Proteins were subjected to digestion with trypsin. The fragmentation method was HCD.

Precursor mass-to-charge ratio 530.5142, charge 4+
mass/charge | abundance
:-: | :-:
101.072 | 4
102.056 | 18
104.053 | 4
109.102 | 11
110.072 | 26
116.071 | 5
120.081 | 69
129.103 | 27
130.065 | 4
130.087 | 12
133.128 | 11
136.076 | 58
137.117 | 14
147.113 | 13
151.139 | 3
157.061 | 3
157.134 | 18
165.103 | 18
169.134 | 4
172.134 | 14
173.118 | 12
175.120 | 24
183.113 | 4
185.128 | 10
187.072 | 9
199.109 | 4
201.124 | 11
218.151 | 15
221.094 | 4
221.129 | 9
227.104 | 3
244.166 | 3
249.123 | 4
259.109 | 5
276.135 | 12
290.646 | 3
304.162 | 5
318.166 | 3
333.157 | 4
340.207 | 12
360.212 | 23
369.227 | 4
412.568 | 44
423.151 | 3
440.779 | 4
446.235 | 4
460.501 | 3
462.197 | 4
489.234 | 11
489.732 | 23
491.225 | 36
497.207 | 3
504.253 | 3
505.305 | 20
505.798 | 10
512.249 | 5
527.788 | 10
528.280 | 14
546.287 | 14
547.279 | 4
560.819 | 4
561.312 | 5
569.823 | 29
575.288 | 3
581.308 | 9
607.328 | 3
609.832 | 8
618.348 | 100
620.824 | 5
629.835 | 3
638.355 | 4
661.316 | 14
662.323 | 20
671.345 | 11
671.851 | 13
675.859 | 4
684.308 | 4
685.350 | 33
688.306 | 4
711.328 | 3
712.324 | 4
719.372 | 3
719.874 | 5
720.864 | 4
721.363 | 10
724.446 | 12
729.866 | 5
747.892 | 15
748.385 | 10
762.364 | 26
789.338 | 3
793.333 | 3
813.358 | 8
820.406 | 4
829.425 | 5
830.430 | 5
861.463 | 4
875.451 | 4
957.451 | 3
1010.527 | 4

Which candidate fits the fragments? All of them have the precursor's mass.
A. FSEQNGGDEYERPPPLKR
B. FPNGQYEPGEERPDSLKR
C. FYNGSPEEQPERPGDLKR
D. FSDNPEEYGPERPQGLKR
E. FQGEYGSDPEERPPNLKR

The answer is E. Counting the matched b and y ions gives 1 for A, 2 for B, 1 for C, 1 for D and 14 for E.

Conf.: 0.99
Explained peaks: 175.120 = y1 | 724.446 = y6 | 440.779 = y7^2 | 505.305 = y8^2 | 569.823 = y9^2 | 618.348 = y10^2 | 412.568 = y10^3 | 675.859 = y11^2 | 719.372 = y12^2 | 747.892 = y13^2 | 829.425 = y14^2 | 276.135 = b2 | 333.157 = b3 | 462.197 = b4 | 560.819 = y9-H2O^2 | 561.312 = y9-NH3^2 | 609.832 = y10-NH3^2 | 820.406 = y14-H2O^2 | 259.109 = b2-NH3 | 423.151 = int(YGSD) | 512.249 = int(PEER) | 101.072 = imm Q | 102.056 = imm E | 120.081 = imm F | 136.076 = imm Y | 719.874 = y12^2 M+1